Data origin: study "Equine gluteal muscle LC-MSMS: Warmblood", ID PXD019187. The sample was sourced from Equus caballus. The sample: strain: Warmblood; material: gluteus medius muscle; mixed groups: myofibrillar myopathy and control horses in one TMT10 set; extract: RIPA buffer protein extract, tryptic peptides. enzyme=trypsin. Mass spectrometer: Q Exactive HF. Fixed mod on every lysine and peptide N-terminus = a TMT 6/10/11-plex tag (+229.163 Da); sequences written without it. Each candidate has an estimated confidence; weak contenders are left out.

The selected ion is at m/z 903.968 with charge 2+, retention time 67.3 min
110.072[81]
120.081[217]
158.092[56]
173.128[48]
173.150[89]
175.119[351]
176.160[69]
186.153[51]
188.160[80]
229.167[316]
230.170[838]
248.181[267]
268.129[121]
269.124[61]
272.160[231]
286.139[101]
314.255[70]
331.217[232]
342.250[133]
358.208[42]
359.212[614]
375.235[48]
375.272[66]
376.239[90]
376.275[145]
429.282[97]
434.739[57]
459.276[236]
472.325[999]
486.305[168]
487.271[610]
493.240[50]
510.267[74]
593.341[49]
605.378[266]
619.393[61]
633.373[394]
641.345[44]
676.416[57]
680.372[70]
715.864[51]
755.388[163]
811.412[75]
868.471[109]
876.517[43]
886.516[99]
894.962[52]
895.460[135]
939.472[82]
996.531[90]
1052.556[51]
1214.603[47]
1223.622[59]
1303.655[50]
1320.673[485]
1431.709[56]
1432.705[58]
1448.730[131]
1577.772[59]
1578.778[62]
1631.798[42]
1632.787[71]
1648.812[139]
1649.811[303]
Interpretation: EQPGNLQMSFASIR
Match probability: 99%
Mods: only the fixed ones
Chemical formula: C75[13C]4H128N21[15N]O24S
Calculated mass: 1805.9297 Da
Backbone bonds with an ion: 11 of 13
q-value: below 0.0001
Measured neutral mass: 1805.921 Da
Stretches of unproven order: F10-A11, S12-I13
Interpreted peaks:
175.119	y1
375.235	y3
593.341	y5
680.372	y6
811.412	y7
939.472	y8
1052.556	y9
1223.622	y11
1320.673	y12
1448.730	y13
359.212	b1
487.271	b2
641.345	b4
755.388	b5
868.471	b6
996.531	b7
1214.603	b9
1432.705	b11
158.092	y1-NH3
358.208	y3-NH3
1303.655	y12-NH3
1431.709	y13-NH3
715.864	y13-H2O²⁺
331.217	a1
459.276	a2
894.962	precursor-H2O²⁺
895.460	precursor-NH3²⁺
269.124	PGN internal
272.160	ASI internal
510.267	PGNLQ internal
120.081	imm F
230.170	whole tag